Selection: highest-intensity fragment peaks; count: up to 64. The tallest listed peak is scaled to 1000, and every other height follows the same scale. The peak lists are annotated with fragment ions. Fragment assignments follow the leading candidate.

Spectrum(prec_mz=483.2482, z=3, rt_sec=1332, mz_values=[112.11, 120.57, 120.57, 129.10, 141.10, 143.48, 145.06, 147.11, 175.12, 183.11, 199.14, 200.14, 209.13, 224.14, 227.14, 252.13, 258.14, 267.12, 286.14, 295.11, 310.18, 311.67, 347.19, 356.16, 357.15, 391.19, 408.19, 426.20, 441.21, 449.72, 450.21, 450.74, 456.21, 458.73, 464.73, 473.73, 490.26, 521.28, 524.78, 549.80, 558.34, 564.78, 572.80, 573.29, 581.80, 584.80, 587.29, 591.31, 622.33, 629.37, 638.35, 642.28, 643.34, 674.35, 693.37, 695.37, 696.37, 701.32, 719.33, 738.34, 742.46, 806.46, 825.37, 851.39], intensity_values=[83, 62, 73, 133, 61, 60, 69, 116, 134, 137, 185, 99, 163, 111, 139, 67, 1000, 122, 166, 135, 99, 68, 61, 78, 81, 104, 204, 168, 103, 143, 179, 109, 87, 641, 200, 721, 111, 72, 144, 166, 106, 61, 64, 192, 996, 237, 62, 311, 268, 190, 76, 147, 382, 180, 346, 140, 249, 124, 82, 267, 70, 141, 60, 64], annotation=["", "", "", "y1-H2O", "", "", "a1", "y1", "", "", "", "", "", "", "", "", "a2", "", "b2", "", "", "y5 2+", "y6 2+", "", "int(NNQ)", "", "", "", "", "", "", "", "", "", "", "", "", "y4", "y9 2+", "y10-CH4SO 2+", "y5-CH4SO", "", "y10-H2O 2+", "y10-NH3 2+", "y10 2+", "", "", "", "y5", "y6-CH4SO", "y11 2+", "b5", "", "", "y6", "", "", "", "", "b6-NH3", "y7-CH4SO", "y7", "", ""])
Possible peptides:
  (cam)-DLNNQLATAM(ox)RK (45%)
  D(cam)LNNQLATAM(ox)RK (45%)
Organism: Caenorhabditis elegans
Precursor neutral mass: 1446.723 Da

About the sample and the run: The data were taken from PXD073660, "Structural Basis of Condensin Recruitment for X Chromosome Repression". In terms of species, the sample is from Caenorhabditis elegans. Sample details: treatment: BS3 cross-linking; dose: 0.5 mM BS3; extract: in-gel trypsin digest of cross-linked bands. Proteins were digested with trypsin. Note that the instrument was Orbitrap Ascend.